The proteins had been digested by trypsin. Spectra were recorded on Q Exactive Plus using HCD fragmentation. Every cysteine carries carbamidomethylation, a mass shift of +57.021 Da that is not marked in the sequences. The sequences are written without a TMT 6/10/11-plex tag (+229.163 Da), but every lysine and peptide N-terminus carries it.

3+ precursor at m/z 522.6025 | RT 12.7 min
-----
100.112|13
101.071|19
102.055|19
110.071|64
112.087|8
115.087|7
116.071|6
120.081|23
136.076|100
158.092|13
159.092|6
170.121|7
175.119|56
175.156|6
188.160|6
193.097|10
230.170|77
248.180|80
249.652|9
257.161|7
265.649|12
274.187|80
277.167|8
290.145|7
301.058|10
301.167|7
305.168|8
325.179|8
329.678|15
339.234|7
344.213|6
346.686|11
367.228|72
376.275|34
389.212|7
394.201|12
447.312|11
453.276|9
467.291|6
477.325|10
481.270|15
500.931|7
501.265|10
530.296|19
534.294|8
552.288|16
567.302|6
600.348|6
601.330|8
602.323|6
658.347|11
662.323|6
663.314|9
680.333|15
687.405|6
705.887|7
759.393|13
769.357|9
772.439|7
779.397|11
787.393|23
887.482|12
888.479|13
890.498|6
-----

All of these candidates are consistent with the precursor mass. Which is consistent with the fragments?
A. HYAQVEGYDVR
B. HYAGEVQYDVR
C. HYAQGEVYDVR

B
b and y ions that find a matching peak: 9 for A, 15 for B and 9 for C.

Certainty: very strong, 99%
Assigned peaks:
101.071  Imm-Q
102.055  Imm-E
110.071  Imm-H
112.087  Imm-R-17
136.076  Imm-Y
158.092  y1-17
175.119  y1
230.170  whole tag
257.161  y2-17
265.649  b2^2
274.187  y2
301.167  b3^2
329.678  b4^2
339.234  a1
367.228  b1
389.212  y3
394.201  b5^2
530.296  b2
552.288  y4
601.330  b3
658.347  b4
662.323  y5-18
663.314  y5-17
680.333  y5
759.393  a5
779.397  y6
787.393  b5